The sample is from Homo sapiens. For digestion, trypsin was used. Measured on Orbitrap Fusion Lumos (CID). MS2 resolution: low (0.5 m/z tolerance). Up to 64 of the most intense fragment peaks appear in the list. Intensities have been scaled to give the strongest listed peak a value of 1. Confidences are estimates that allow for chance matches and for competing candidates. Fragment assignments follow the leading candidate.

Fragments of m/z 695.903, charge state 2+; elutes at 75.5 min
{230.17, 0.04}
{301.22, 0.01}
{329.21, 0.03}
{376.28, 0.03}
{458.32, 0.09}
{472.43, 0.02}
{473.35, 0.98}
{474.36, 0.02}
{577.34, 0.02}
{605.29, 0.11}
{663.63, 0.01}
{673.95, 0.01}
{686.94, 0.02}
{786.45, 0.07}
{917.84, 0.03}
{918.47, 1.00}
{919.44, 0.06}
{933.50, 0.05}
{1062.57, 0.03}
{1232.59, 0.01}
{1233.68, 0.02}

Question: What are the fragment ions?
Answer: 301.22 = a1; 329.21 = b1; 376.28 = y1; 458.32 = b2; 473.35 = y2; 474.36 = y2 isotope; 577.34 = a3; 605.29 = b3; 686.94 = precursor-H2O++; 786.45 = y5; 918.47 = b6; 919.44 = b6 isotope; 933.50 = y6; 1062.57 = y7

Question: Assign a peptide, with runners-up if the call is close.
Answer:
* (+229.16)-VEFPTDPK(+229.16): 99%

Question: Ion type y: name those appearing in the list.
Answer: y1, y2, y5, y6 and y7.

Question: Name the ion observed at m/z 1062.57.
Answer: The peak at m/z 1062.57 is y7: the last 7 residues (EFPTDPK), charge 1+.

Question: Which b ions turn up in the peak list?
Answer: b1, b2, b3 and b6.